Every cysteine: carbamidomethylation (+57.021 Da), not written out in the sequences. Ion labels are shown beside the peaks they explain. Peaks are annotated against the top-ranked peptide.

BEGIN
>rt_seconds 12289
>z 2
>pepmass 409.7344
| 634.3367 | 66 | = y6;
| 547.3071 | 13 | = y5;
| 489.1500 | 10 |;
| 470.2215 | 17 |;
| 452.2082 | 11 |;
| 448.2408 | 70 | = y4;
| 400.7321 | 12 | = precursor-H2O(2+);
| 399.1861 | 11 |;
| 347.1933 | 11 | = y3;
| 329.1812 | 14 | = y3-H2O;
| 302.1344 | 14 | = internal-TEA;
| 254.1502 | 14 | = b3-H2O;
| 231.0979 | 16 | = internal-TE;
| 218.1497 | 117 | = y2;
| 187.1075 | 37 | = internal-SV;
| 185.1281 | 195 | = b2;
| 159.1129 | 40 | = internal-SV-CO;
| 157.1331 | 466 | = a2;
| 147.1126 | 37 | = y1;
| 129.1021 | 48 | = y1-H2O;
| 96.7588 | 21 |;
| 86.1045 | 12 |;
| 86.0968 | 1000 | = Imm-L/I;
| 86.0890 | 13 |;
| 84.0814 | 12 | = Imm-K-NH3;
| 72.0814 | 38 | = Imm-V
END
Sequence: LASVTEAK
Confidence: firm, 99%
Modified residues: none
Molecular formula: C35H63N9O13
Calculated monoisotopic mass: 817.4545 Da
Intensity explained: 96%
Bond coverage: 6 of 7
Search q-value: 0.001
Observed mass: 817.454 Da

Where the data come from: Sample origin: Trichoplax sp. H2. Sample conditions: material: whole animals. Enzymatic digestion was performed using trypsin. Fragmentation was carried out by HCD, with Q Exactive as the instrument.